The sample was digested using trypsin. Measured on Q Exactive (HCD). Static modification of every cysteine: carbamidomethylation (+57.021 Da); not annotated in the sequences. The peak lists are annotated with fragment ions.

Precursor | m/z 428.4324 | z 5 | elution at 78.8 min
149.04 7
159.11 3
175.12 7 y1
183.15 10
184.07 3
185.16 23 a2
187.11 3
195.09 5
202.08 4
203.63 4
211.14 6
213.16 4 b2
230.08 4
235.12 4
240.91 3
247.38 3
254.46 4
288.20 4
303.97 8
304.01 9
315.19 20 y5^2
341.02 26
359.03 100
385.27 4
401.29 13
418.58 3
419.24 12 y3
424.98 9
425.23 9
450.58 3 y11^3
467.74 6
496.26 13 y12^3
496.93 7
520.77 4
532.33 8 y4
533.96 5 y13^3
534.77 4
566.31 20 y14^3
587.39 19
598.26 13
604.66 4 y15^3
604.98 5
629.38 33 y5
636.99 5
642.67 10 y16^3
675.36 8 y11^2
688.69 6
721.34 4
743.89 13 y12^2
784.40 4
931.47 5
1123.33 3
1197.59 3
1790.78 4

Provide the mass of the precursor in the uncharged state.
First m/z − 1.00728, then × 5: 2137.126 Da.

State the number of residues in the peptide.
18 residues in total.

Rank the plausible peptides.
- VINDPIHGHIEFHPLLMR, confident

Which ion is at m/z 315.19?
Ion: y5^2. m/z: 315.19. Corresponds to the last 5 residues (PLLMR), charge 2+.

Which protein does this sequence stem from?
Deoxynucleoside triphosphate triphosphohydrolase SAMHD1 (SAMHD1, Q0VCA5), residues 105 to 122.